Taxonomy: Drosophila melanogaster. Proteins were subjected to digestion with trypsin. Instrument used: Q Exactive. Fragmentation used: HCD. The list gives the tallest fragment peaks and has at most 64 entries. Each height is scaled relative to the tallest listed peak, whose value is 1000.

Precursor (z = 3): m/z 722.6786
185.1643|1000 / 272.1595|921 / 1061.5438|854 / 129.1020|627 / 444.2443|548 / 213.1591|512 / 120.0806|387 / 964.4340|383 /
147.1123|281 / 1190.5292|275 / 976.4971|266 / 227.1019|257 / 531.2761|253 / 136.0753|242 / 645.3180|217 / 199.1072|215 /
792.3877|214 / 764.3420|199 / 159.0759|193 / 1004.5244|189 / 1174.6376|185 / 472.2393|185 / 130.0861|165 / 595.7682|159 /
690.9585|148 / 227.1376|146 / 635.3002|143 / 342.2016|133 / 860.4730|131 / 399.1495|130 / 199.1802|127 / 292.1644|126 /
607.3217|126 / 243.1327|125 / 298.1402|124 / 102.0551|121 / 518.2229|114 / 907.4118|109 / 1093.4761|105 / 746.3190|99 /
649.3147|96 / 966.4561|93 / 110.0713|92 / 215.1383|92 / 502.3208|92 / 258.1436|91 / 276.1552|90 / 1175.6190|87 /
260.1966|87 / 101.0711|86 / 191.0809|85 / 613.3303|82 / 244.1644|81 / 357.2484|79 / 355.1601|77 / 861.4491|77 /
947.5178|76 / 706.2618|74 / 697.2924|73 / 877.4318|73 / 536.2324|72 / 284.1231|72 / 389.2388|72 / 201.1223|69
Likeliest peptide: VLEYKDLDPEGDFNSPAEK
ID confidence: 0.99
Precursor error: -1.1 ppm
Intensity explained: 60%
Bonds covered: 12 of 18
Observed mass: 2165.014 Da
Residues whose order the peaks leave open: V1-L2, Y4-D8, P16-A17
Matched peaks: E immonium at 102.0551, F immonium at 120.0806, y1-18 at 129.1020, y1-17 at 130.0861, Y immonium at 136.0753, y1 at 147.1123, a2 at 185.1643, internal-PE-28 at 199.1072, b2 at 213.1591, internal-LE-28 at 215.1383, internal-PE at 227.1019, internal-LE at 243.1327, y2-18 at 258.1436, y2 at 276.1552, internal-PEG at 284.1231, internal-YK at 292.1644, internal-PAE at 298.1402, b3 at 342.2016, internal-DPEG at 399.1495, y4 at 444.2443, internal-KDLD at 472.2393, y5 at 531.2761, internal-EYKD at 536.2324, y11^2+ at 595.7682, y6 at 645.3180, y7 at 792.3877, y8 at 907.4118, y9 at 964.4340, b8 at 976.4971, y10 at 1093.4761, y11 at 1190.5292